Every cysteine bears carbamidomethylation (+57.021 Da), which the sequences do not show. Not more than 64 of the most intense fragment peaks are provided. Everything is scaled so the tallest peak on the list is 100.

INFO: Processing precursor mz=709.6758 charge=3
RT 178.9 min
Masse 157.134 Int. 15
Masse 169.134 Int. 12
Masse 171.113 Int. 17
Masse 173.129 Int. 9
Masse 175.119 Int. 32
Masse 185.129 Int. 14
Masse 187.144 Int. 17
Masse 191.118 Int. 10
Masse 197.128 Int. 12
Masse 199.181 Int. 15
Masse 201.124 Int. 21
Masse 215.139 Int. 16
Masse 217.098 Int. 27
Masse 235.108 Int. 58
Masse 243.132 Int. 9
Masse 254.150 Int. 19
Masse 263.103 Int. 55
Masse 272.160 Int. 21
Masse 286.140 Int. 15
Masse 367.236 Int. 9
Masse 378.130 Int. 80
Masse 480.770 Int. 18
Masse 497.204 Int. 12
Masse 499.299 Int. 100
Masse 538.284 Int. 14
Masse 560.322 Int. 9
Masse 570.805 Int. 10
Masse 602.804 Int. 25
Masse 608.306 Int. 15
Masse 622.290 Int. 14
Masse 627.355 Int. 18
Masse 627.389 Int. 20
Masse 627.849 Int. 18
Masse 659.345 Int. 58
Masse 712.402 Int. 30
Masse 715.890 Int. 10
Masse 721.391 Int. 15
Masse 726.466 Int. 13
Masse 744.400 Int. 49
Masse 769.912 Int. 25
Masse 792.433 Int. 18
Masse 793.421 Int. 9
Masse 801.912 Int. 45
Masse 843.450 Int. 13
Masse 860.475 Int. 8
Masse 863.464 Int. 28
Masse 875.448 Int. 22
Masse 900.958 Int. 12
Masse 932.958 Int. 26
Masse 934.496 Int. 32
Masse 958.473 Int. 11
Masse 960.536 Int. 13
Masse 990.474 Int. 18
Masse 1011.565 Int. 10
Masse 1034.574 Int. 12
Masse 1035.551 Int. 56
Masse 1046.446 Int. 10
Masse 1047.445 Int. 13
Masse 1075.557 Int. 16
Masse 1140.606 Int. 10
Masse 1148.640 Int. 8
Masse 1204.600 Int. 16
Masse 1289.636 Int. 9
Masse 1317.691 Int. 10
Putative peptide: FDDFDGLLDDSM[Oxidation]IKPVQR (prob. 0.99)
Mods: oxidation on M12; Formula: C93H143N23O32S; Calculated monoisotopic mass: 2125.9990 Da; Error: +3.1 ppm; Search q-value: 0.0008; Residues whose order the peaks leave open: D9-I13, P15-Q17
Assigned peaks: y(4) = 499.299 | b(3) = 378.130 | a(2) = 235.108 | y(11)++ = 659.345 | b(2) = 263.103 | y(13)++ = 744.400 | y(14)++ = 801.912 | y(1) = 175.119 | y(13)-CH4SO++ = 712.402 | y(16)++ = 932.958 | y(14)-CH4SO++ = 769.912 | y(10)++ = 602.804 | y(15)++ = 875.448 | y(5) = 627.389 | y(17)++ = 990.474 | internal-GL = 171.113 | y(10) = 1204.600 | internal-DGL = 286.140 | y(15)-CH4SO++ = 843.450 | internal-PV = 197.128 | internal-PV-CO = 169.134 | y(16)-CH4SO++ = 900.958 | y(17)-CH4SO++ = 958.473 | y(10)-CH4SO = 1140.606 | y(12)++ = 715.890 | y(10)-CH4SO++ = 570.805 | y(11) = 1317.691

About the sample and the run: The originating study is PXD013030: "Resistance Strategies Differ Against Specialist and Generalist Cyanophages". Recorded for this sample: organism: Synechococcus; treatment: cyanophage infection. Protease for the digest: trypsin. Tandem mass spectra were obtained on Q Exactive by means of HCD fragmentation.